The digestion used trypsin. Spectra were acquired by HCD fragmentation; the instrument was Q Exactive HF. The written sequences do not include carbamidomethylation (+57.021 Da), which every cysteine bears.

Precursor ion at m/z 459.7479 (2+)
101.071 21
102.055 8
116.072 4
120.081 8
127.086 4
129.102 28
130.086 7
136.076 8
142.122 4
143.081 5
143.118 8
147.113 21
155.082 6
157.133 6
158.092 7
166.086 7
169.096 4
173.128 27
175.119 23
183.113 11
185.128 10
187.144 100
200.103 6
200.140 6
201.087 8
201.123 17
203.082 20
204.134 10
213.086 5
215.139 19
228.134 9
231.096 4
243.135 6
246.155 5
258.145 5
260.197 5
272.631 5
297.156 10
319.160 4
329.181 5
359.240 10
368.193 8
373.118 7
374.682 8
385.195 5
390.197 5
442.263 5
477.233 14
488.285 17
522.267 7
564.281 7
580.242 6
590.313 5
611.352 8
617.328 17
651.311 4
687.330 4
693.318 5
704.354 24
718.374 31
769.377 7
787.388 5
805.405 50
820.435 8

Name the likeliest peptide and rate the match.
#1 TLNLSNEK (prob. 90%)

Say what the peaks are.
{"E immonium": 102.055, "y1-H2O": 129.102, "y1-NH3": 130.086, "y1": 147.113, "a2": 187.144, "b2": 215.139, "y2-H2O": 258.145, "b3": 329.181, "y3": 390.197, "b4": 442.263, "y4": 477.233, "y5": 590.313, "y6-NH3": 687.330, "y6": 704.354}
Further peaks fit a co-eluting peptide: ISTEEAIR/2 at m/z 459.75, with y1 175.119, b2 201.123, y3 359.240, y4 488.285, y5 617.328, y6 718.374, y7 805.405